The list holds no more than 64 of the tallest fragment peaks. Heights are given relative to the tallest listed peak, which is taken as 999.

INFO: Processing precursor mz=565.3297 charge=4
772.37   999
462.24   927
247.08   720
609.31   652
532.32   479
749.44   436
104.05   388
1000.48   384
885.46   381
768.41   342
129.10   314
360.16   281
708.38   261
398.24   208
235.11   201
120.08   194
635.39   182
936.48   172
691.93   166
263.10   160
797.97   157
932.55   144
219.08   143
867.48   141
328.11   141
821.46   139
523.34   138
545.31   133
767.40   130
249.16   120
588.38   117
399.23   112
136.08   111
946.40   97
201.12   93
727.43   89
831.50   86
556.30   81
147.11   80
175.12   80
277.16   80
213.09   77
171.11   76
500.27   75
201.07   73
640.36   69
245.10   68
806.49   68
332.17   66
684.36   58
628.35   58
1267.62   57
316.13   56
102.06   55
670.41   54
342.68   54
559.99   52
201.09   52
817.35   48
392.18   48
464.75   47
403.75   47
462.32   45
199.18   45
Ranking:
1. GLRPVFGTNGTLITGSVAEKLK 0.90
Mods: none
Molecular formula: C101H172N28O30
Theoretical neutral mass: 2257.2794 Da
Precursor error: +4.5 ppm
Cleavages seen: 9 of 21
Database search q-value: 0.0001
Neutral mass: 2257.290 Da
Order not fixed by the main ion series: G1-L2, R3-V5, T8-G10, T11-I13, G15-V17, A18-L21
Peaks accounted for:
y1 +K: 147.11
y5: 588.38
y8 +GSV: 831.50
y9 +T: 932.55
b2 +GL: 171.11
b5 +RPV: 523.34
b6 +F: 670.41
b7 +G: 727.43
b10++ +TNG: 500.27
y1-H2O: 129.10
immonium E: 102.06
immonium F: 120.08
Likely also present: MDIYFPM[+15.9949]AK/2 at m/z 566.27, with b2 247.08, b3 360.16, y4 462.24, y5 609.31, y6 772.37, y7 885.46, y8 1000.48

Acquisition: The origin of the sample is Desulfofundulus sp. TPOSR. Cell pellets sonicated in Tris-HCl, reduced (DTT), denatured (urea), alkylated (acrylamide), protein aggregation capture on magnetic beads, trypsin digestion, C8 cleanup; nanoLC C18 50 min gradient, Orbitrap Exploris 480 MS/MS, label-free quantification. Sample details: strain: TPOSR (DSM 110707); genome: GCF_011393055.1; material: cells; treatment: lactate (20 mM) as electron donor; time: mid-exponential phase. Enzyme: trypsin. Spectra from Orbitrap Exploris 480, fragmentation method HCD.